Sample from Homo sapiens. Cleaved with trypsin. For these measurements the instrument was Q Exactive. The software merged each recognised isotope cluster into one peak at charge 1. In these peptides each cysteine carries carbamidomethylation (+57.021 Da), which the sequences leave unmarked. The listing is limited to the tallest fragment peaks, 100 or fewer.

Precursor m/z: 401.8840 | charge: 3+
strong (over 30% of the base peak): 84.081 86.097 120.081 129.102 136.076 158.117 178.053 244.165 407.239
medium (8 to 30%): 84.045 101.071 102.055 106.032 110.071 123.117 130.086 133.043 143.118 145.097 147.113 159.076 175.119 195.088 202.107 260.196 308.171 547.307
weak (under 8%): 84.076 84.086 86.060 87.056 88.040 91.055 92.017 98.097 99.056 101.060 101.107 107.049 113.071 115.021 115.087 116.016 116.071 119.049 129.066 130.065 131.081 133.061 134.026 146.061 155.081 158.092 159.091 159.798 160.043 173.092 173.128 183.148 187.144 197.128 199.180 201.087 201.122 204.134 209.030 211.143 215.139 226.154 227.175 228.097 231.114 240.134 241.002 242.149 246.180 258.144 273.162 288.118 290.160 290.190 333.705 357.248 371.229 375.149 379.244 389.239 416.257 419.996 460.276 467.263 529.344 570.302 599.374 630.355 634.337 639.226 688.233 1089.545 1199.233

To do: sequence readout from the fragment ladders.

Precursor at m/z 401.8840 and 3+, hence neutral mass 1202.630 Da.

y series, C-terminal residue first, counted from water plus a proton (19.018):
y1 147.113: +128.095 = K
y2 260.196: +113.083 = L/I
y3 389.239: +129.043 = E
y4 460.276: +71.037 = A
y5 547.307: +87.031 = S
y6 634.337: +87.030 = S
Delta (MH+ - last y): 569.30 = an unassigned stretch

b ladder (N-terminus first), start = proton (1.007):
b2 195.088: +194.081 = a gap, perhaps G + H
b3 308.171: +113.083 = L/I
b4 407.239: +99.068 = V
b5 570.302: +163.063 = Y

Reading, N- to C-terminus: (194.081 Da)LVYSSAELK (unresolved stretches are given as masses). L stands for leucine or isoleucine, which have the same mass.

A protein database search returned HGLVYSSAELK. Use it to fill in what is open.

194.081 Da is HG, whose residues add up to 194.080.
Peptide mass: 1202.630 Da (calculated).

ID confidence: almost certain, 99%
Fragment ions: 84.045 (E-H2O immonium), 84.081 (K-NH3 immonium), 86.097 (L/I immonium), 101.107 (K immonium), 102.055 (E immonium), 110.071 (H immonium), 129.102 (y1-H2O), 130.086 (y1-NH3), 136.076 (Y immonium), 147.113 (y1), 195.088 (b2), 260.196 (y2), 288.118 (SAE internal), 290.160 (b3-H2O), 308.171 (b3), 371.229 (y3-H2O), 375.149 (SSAE internal), 379.244 (a4), 389.239 (y3), 407.239 (b4), 460.276 (y4), 547.307 (y5), 570.302 (b5), 634.337 (y6)